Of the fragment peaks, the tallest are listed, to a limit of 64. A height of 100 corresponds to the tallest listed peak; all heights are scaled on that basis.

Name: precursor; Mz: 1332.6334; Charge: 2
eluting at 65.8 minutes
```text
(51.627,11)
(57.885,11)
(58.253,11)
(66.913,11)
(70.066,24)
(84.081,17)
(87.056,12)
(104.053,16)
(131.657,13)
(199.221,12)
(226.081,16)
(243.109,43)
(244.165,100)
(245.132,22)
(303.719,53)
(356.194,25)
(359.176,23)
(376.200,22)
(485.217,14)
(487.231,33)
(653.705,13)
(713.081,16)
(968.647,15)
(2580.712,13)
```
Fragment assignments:
  244.165 y2 +PK
  245.132 b2 +ML
  359.176 b3 +N
  487.231 b4 +Q
  356.194 LNQ internal
  70.066 Imm-P
  84.081 Imm-K-NH3
  87.056 Imm-N
  104.053 Imm-M
Proposed sequence: MLNQLEMPNSGLVEVDGYDISDPK
Confidence: low, 60%
Lower-ranked matches: none

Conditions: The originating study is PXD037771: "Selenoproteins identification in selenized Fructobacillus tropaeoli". Biological source: Fructobacillus tropaeoli. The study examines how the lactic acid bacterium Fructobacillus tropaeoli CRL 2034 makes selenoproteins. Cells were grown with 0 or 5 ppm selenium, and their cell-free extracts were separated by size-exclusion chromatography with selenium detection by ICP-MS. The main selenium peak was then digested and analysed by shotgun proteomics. Conditions of this sample: strain: CRL 2034; material: cell-free extract; medium: MRSf; time: 24 h growth; extract: size-exclusion chromatography selenium peak fraction, trypsin digest. Peptides were produced with trypsin as the protease. Acquisition details: instrument Q Exactive HF, fragmentation HCD.